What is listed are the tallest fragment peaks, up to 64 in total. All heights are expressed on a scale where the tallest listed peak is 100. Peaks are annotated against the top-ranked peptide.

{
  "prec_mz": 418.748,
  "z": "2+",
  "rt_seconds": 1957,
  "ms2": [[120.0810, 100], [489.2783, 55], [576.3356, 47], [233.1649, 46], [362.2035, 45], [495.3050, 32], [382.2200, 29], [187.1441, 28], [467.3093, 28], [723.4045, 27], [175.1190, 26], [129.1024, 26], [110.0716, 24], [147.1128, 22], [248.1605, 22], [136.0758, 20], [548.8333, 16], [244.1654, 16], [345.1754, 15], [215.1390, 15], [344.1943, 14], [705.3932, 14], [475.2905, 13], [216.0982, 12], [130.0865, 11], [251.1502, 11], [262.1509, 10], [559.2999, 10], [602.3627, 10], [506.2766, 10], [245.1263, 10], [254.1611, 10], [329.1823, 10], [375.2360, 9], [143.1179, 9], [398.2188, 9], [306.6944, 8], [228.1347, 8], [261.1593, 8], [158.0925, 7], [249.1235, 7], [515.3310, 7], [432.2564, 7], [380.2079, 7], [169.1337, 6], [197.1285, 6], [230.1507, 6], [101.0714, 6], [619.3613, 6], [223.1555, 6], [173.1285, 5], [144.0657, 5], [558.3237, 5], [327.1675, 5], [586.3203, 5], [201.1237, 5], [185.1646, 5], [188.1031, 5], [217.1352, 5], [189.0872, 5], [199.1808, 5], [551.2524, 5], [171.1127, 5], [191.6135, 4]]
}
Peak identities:
120.0810: imm F
129.1024: y1-H2O+
130.0865: y1-NH3+
147.1128: y1+
187.1441: TI-CO internal
188.1031: NT-CO internal
197.1285: TI-H2O internal
215.1390: TI internal
216.0982: NT internal
228.1347: IN internal
230.1507: y2-H2O+
233.1649: a2+
248.1605: y2+
249.1235: FT internal
261.1593: b2+
329.1823: TIN internal
344.1943: b3-H2O+
345.1754: y3-NH3+
362.2035: b3+
475.2905: b4+
558.3237: y5-H2O+
576.3356: y5+
705.3932: y6-H2O+
723.4045: y6+
Peptide call: IFTINTK (99%)
Mods: none
Calculated mass: 835.4804 Da
Explained intensity: 53%
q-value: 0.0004
Order taken from the database: none

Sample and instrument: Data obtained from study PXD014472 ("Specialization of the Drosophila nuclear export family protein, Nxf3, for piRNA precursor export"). Sample origin: Drosophila melanogaster. Sample conditions: strain: w1118; material: ovary; genotype: wild type (control); time: 3-5 days old; treatment: Nxf3 immunoprecipitation; extract: anti-Nxf3 immunoprecipitate, on-bead trypsin digest. The digestion used trypsin. Instrument: Q Exactive HF, HCD.